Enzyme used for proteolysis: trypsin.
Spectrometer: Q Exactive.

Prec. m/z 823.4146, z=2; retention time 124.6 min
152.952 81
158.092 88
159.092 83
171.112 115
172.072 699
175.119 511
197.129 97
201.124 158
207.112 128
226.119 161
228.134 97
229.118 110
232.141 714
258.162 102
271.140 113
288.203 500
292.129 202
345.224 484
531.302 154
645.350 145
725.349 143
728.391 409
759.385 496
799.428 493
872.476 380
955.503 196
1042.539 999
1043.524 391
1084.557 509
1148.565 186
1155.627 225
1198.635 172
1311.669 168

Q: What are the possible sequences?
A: GNVNLEM[+15.9949]LNNWIGR (strong, 90%)

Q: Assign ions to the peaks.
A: 175.119 is y1, 232.141 is y2, 345.224 is y3, 531.302 is y4, 645.350 is y5, 759.385 is y6, 872.476 is y7, 1148.565 is y9, 172.072 is b2, 271.140 is b3, 158.092 is y1-NH3, 1084.557 is y9-CH4SO, 171.112 is int. IG, 228.134 is int. NL, 159.092 is Imm-W

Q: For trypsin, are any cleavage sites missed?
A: None.